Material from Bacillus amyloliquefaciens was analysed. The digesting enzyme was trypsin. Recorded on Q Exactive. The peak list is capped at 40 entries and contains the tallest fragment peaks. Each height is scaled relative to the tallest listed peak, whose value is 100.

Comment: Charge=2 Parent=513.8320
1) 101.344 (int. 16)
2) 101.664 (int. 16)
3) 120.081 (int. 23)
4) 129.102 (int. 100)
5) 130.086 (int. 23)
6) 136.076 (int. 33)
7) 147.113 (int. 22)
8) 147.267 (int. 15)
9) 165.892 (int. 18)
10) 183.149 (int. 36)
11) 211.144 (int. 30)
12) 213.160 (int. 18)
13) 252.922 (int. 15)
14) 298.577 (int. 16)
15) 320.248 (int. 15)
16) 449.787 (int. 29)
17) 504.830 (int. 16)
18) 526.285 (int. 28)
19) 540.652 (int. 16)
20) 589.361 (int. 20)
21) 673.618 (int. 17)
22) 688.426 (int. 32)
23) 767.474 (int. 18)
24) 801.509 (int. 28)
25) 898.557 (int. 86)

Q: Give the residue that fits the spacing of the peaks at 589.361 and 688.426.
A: The two peaks differ by 99.065; this matches valine (V), residue mass 99.068.

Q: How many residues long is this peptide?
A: 9 residues.

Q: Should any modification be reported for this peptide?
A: No, there is none to report.

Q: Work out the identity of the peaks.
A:
| m/z | ion |
|---|---|
| 147.113 | y1 |
| 589.361 | y5 |
| 688.426 | y6 |
| 801.509 | y7 |
| 898.557 | y8 |
| 449.787 | y8^2+ |
| 767.474 | b7 |
| 129.102 | y1-H2O |
| 130.086 | y1-NH3 |
| 211.144 | b4-NH3^2+ |
| 504.830 | precursor-H2O^2+ |
| 213.160 | internal IV |
| 526.285 | internal PIVTD |

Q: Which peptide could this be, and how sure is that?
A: {"KPIVTDILK": "99%"}

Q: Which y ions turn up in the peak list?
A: y1, y5, y6, y7 and y8.